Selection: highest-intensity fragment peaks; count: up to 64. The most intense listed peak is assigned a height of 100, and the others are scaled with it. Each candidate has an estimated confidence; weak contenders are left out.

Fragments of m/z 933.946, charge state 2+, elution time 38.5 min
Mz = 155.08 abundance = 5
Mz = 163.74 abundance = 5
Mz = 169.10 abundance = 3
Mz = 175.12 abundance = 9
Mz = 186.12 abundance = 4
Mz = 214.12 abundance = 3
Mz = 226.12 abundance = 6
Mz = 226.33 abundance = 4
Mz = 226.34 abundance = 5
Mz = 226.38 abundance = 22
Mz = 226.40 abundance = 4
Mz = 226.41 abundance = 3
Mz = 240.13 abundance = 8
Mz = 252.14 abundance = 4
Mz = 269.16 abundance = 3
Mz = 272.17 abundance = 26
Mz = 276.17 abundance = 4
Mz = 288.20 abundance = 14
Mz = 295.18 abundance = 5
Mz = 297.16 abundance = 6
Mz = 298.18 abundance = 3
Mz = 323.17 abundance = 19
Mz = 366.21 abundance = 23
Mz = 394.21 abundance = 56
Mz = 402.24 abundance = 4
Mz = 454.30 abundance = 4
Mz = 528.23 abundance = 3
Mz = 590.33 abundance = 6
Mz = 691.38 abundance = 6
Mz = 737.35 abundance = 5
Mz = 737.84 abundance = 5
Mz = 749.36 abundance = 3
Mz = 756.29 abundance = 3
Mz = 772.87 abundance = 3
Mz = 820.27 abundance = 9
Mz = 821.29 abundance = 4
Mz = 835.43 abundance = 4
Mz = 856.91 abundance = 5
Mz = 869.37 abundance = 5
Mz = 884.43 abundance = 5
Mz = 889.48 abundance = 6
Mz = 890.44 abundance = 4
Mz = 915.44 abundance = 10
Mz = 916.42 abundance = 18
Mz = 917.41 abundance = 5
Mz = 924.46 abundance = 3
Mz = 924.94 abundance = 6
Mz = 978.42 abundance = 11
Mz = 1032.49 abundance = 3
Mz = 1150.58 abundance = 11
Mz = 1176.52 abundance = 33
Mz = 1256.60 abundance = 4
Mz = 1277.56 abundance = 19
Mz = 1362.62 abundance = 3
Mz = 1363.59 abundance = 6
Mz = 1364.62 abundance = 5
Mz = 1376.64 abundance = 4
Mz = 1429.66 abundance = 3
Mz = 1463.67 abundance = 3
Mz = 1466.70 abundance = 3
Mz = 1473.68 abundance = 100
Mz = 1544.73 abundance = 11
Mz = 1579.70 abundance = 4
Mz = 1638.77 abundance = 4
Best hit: PGPAAPVTPTPGC[+57.0215]C[+57.0215]TDLR 99%
Mods: carbamidomethylation on C13 and carbamidomethylation on C14
Formula: C78H127N23O26S2
Calculated monoisotopic mass: 1865.8764 Da
Share of listed intensity explained: 64%
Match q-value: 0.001
Source protein: Ras association domain-containing protein 7 (RASSF7, Q02833)
Position in protein: 139-156
Observed mass: 1865.877 Da
Assignments: 175.12 [y1+]; 288.20 [y2+]; 978.42 [y8+]; 1176.52 [y10+]; 1277.56 [y11+]; 1376.64 [y12+]; 1473.68 [y13+]; 737.35 [y13++]; 1544.73 [y14+]; 772.87 [y14++]; 856.91 [y16++]; 155.08 [b2+]; 252.14 [b3+]; 323.17 [b4+]; 394.21 [b5+]; 590.33 [b7+]; 691.38 [b8+]; 889.48 [b10+]; 1579.70 [b16+]; 295.18 [a4+]; 366.21 [a5+]; 924.94 [p-H2O++]; 169.10 [int PA]; 226.12 [int GPA]; 240.13 [int PAA]; 297.16 [int GPAA]; 298.18 [int PVT]

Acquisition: Sample source (organism): Homo sapiens. Sample details: strain: MCF7; material: cells; extract: pan-14-3-3 immunoprecipitation. Proteolytic enzyme: trypsin. Acquisition: HCD on Orbitrap Exploris 480.